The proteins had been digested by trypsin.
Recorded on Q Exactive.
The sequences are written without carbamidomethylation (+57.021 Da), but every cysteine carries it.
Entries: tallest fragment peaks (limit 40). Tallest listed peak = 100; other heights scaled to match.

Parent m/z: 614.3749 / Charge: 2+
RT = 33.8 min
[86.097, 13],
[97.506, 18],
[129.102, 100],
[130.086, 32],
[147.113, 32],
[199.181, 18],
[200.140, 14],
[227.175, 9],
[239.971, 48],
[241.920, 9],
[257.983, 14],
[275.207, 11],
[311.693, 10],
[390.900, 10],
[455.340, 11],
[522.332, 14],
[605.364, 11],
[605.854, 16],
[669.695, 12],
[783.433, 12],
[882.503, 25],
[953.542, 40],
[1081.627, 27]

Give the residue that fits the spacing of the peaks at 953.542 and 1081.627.
A gap of 128.085 fits lysine (K), residue mass 128.095.

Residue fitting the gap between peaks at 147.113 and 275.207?
They sit 128.094 apart, and that matches lysine (K) (residue mass 128.095).

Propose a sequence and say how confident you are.
#1 LLAEREAVAKK, very strong, 99%

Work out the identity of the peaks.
[(86.10, "immonium L/I"), (129.10, "y(1)-H2O"), (130.09, "y(1)-NH3"), (147.11, "y(1)"), (199.18, "a(2)"), (200.14, "int AK"), (227.18, "b(2)"), (275.21, "y(2)"), (605.36, "parent-H2O++"), (783.43, "b(7)"), (882.50, "b(8)"), (953.54, "b(9)"), (1081.63, "b(10)")]

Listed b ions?
b2, b7, b8, b9 and b10.

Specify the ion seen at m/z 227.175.
m/z 227.175: b(2), the first 2 residues (LL), charge 1+.

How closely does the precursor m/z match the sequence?
m/z calculated: 614.3746. Resulting error: +0.5 ppm.

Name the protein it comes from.
Letm1 RBD domain-containing protein (C4B63_43g160, A0A2V2V793, Trypanosoma cruzi), residues 374 to 384; it is shared, with other genes numbering 2.